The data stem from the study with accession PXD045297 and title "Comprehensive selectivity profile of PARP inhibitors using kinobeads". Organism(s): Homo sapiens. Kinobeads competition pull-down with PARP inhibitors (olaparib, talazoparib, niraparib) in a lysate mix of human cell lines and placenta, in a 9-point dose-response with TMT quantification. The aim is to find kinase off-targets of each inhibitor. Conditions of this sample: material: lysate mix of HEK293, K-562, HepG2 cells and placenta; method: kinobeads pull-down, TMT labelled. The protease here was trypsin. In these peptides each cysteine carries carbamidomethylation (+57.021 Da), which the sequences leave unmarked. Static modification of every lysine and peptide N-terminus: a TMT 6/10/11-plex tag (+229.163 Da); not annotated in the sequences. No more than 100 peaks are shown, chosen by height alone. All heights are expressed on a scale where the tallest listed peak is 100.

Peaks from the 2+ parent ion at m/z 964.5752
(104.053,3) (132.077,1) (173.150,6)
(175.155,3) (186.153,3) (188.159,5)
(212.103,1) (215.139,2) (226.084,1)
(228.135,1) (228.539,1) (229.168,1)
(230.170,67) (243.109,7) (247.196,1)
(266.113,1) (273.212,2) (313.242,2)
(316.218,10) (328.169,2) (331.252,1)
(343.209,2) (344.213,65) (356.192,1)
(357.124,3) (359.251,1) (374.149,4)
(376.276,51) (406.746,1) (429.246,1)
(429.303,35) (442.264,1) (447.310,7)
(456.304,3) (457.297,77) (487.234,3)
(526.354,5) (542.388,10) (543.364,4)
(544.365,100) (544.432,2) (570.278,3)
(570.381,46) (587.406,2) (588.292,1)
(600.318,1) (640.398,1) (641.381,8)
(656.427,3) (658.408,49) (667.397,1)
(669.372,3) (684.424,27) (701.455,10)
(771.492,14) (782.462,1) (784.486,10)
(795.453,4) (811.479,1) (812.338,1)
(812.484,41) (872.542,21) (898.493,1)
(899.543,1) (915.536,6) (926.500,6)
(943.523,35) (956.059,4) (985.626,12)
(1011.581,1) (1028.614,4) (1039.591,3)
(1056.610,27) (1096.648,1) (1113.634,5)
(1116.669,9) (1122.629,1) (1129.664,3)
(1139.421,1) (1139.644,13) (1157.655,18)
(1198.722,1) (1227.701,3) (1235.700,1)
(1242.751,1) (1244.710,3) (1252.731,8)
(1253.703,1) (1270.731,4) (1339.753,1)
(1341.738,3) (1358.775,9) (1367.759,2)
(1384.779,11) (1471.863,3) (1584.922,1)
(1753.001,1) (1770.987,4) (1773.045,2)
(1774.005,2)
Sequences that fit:
* NLINQMLTINPAK (0.99)
Molecular formula: C80[13C]8H152N20[15N]2O23S | Theoretical neutral mass: 1927.1330 Da | Error: +1.5 ppm | Matched intensity: 90% | Precursor neutral mass: 1927.136 Da | Residues whose order the peaks leave open: none
Peak assignments: [(544.365, "y3"), (457.297, "b2"), (230.170, "intact tag"), (344.213, "b1"), (376.276, "y1"), (658.408, "y4"), (570.381, "b3"), (812.484, "b5"), (429.303, "a2"), (943.523, "b6"), (1056.610, "b7"), (684.424, "b4"), (872.542, "y6"), (1157.655, "b8"), (771.492, "y5"), (1139.644, "b8-H2O"), (985.626, "y7"), (1384.779, "b10"), (316.218, "a1"), (542.388, "a3"), (784.486, "a5"), (1116.669, "y8"), (1358.775, "y10"), (641.381, "y4-NH3"), (1252.731, "b9-H2O"), (243.109, "int. NQ"), (447.310, "y2"), (926.500, "b6-NH3"), (526.354, "y3-H2O"), (374.149, "int. NQM"), (1028.614, "a7"), (1270.731, "b9"), (956.059, "prec-NH3++"), (795.453, "b5-NH3"), (487.234, "int. INQM"), (1039.591, "b7-NH3"), (656.427, "a4"), (1341.738, "y10-NH3"), (104.053, "imm(M)"), (1129.664, "a8"), (1227.701, "y9-NH3"), (1471.863, "y11"), (215.139, "int. LT"), (1367.759, "b10-NH3"), (1584.922, "y12"), (359.251, "y1-NH3"), (640.398, "y4-H2O"), (1242.751, "a9"), (667.397, "b4-NH3"), (356.192, "int. INQ"), (212.103, "int. NP"), (1253.703, "b9-NH3"), (442.264, "int. LTIN"), (228.135, "int. IN")]